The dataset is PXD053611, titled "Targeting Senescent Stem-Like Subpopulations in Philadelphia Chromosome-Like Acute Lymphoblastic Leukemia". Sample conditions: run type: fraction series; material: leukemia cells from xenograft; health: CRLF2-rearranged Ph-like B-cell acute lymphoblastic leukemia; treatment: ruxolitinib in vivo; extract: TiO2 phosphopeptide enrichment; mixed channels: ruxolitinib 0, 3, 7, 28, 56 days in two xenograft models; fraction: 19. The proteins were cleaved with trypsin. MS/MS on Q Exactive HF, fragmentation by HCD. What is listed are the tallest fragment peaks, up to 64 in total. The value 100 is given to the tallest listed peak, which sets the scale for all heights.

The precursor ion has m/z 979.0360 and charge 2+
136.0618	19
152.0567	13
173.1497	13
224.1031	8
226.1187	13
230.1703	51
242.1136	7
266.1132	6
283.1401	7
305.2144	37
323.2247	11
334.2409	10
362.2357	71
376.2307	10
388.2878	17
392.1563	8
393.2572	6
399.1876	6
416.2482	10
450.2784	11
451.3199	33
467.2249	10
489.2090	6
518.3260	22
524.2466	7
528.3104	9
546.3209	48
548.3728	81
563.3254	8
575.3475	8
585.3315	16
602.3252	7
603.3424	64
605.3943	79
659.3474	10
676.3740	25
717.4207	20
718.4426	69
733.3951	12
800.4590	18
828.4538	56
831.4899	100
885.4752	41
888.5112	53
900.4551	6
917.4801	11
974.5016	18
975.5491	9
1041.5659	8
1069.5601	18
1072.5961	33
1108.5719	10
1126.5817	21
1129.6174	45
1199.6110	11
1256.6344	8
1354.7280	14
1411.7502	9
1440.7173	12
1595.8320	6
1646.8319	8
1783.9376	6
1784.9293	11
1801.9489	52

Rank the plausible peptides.
[+304.2071]-GPSGPQGPSGP[+15.9949]P[+15.9949]GPK[+304.2071] (prob. 90%)

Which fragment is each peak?
PSG-18 internal: 224.1031
PQ internal: 226.1187
PSG internal: 242.1136
GPQ internal: 283.1401
whole tag: 305.2144
a_1: 334.2409
b_1: 362.2357
y_1: 451.3199
PSGPQ internal: 467.2249
a_3: 518.3260
PSGPQG internal: 524.2466
b_3-18: 528.3104
b_3: 546.3209
y_2: 548.3728
a_4: 575.3475
b_4-18: 585.3315
b_4: 603.3424
y_3: 605.3943
y_4: 718.4426
a_6: 800.4590
b_6: 828.4538
y_5: 831.4899
b_7: 885.4752
y_6: 888.5112
y_7: 975.5491
a_9: 1041.5659
b_9: 1069.5601
y_8: 1072.5961
b_10-18: 1108.5719
b_10: 1126.5817
y_9: 1129.6174
y_11: 1354.7280
y_12: 1411.7502
y_14: 1595.8320

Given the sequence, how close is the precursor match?
The computed m/z is 979.0354; the error is therefore +0.6 ppm.

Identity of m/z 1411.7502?
The peak at m/z 1411.7502 belongs to y_12, i.e. the last 12 residues (GPQGPSGPPGPK), charge 1+.

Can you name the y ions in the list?
y1, y2, y3, y4, y5, y6, y7, y8, y9, y11, y12 and y14.